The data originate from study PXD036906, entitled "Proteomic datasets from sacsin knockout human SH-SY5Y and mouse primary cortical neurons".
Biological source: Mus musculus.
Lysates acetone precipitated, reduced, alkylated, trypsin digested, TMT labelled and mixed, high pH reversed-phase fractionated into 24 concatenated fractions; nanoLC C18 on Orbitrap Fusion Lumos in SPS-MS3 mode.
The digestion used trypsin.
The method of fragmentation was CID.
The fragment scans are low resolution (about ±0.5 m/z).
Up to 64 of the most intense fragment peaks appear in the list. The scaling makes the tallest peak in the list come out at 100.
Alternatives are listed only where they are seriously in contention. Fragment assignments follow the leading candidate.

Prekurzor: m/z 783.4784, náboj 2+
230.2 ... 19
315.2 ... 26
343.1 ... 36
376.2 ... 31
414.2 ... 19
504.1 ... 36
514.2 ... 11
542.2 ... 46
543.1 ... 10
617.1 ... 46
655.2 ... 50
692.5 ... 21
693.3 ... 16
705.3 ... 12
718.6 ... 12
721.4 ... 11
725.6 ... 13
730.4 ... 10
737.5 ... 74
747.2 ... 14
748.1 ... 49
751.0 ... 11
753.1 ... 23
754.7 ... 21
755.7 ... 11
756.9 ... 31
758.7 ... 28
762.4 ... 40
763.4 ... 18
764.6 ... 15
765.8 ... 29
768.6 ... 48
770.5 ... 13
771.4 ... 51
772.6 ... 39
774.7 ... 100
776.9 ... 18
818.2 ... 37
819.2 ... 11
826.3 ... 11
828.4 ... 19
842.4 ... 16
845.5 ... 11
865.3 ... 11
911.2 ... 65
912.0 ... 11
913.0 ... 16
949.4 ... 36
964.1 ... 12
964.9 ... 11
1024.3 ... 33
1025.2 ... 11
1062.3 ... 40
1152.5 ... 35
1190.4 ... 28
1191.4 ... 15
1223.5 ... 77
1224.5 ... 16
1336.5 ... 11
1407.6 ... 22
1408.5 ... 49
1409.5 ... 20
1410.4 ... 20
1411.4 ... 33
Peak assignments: 376.2 is y1 +K[+229.1629] | 504.1 is y2 +Q | 617.1 is y3 +I | 748.1 is y4 +M | 911.2 is y5 +Y | 1024.3 is y6 +L | 1152.5 is y7 +Q | 1223.5 is y8 +A | 343.1 is b1 +[+229.1629]-I | 414.2 is b2 +A | 542.2 is b3 +Q | 655.2 is b4 +L | 818.2 is b5 +Y | 949.4 is b6 +M | 1062.3 is b7 +I | 1190.4 is b8 +Q | 315.2 is a1 | 514.2 is a3 | 774.7 is precursor-H2O++ | 543.1 is b3 isotope | 819.2 is b5 isotope | 1025.2 is y6 isotope | 1191.4 is b8 isotope | 1224.5 is y8 isotope
Peptide candidates:
* [+229.1629]-IAQLYMIQK[+229.1629] [confident, 99%]
Modifications: a TMT 6/10/11-plex tag on the N-terminus and a TMT 6/10/11-plex tag on K9
Calculated mass: 1564.9417 Da
Mass error: +0.4 ppm
Explained intensity: 50%
Backbone bonds with an ion: 8 of 8
Measured neutral mass: 1564.942 Da
Residues whose order the peaks leave open: none